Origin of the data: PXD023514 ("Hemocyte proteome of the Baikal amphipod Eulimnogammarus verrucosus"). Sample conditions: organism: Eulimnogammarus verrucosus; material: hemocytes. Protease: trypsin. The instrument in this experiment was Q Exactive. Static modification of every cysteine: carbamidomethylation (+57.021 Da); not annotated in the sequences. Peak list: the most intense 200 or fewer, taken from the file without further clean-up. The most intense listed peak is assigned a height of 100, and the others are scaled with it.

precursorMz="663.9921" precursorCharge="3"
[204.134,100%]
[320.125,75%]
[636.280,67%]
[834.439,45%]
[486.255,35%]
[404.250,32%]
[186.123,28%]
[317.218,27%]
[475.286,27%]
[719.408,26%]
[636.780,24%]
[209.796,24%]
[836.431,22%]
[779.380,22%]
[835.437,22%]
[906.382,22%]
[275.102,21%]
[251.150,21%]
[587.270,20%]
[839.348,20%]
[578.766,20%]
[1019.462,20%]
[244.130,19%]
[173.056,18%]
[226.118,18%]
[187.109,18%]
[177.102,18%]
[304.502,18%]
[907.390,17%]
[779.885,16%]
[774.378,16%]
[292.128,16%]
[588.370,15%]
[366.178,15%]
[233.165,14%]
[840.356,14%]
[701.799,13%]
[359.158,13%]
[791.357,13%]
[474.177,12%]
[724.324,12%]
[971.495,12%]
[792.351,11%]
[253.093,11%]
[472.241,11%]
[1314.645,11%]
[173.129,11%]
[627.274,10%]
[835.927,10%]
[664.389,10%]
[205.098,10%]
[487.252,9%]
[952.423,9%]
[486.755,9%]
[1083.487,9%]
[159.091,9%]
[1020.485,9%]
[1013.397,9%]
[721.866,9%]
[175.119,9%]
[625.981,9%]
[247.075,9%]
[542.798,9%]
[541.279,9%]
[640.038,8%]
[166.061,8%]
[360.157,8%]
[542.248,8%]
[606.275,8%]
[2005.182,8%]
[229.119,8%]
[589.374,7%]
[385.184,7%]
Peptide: DGFIDKDDLHDMLASLGK (high)
Mods: none | Calculated mass: 1988.9513 Da | Error: +1.6 ppm | Matched intensity: 72%
Assigned peaks: 173.056 = b(2); 177.102 = int. GF-CO; 186.123 = y(2)-H2O; 187.109 = y(2)-NH3; 204.134 = y(2); 205.098 = int. GF; 229.119 = int. ID; 244.130 = int. DK; 247.075 = int. DM; 251.150 = int. LH; 253.093 = int. HD; 292.128 = a(3); 317.218 = y(3); 320.125 = b(3); 359.158 = int. DKD; 360.157 = int. DML; 366.178 = int. DLH; 404.250 = y(4); 472.241 = int. IDKD; 475.286 = y(5); 486.255 = y(9)²⁺; 486.755 = y(9)²⁺ isotope; 487.252 = y(9)²⁺ 2nd isotope; 542.798 = y(10)²⁺; 578.766 = b(10)²⁺; 588.370 = y(6); 589.374 = y(6) isotope; 627.274 = b(11)-H2O²⁺; 636.280 = b(11)²⁺; 636.780 = b(11)²⁺ isotope; 701.799 = b(12)²⁺; 719.408 = y(7); 721.866 = y(13)²⁺; 779.380 = y(14)²⁺; 779.885 = y(14)²⁺ isotope; 791.357 = b(7); 834.439 = y(8); 835.437 = y(8) isotope; 835.927 = y(15)²⁺; 906.382 = b(8); 907.390 = b(8) isotope; 971.495 = y(9); 1019.462 = b(9); 1314.645 = y(12)